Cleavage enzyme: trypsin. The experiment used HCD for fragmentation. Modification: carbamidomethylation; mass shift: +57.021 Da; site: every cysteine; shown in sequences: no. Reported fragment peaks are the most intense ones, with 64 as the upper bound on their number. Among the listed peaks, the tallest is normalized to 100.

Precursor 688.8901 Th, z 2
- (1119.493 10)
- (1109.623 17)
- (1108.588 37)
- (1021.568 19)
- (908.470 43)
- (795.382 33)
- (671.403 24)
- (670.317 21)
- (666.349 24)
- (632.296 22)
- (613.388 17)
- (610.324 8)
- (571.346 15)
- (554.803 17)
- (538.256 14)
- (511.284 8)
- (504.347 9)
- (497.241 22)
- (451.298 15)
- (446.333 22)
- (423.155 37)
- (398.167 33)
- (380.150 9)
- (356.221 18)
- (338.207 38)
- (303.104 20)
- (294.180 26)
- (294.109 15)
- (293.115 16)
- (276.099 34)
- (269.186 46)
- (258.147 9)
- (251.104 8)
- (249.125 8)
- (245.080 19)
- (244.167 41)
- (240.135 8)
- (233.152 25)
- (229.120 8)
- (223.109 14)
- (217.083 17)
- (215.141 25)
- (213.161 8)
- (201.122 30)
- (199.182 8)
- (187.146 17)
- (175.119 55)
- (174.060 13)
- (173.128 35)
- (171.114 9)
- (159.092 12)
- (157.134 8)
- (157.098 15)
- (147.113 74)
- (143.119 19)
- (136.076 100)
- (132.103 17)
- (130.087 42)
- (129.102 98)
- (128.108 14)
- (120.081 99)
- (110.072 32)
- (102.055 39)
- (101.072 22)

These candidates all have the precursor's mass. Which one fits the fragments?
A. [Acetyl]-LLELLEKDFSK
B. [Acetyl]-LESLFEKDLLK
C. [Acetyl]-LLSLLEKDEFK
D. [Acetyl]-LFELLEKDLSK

Candidate C. Tally of matched b and y ions: 4 for A, 1 for B, 12 for C and 1 for D.

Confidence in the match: 99%
Annotation: 120.081: Imm-F | 129.102: y1-H2O | 147.113: y1 | 269.186: b2 | 908.470: y7 | 130.087: y1-NH3 | 102.055: Imm-E | 338.207: b3-H2O | 1108.588: y9 | 795.382: y6 | 294.180: y2 | 666.349: y5 | 1021.568: y8 | 356.221: b3 | 554.803: y9++ | 451.298: b4-H2O | 538.256: y4 | 128.108: a1 | 511.284: y8++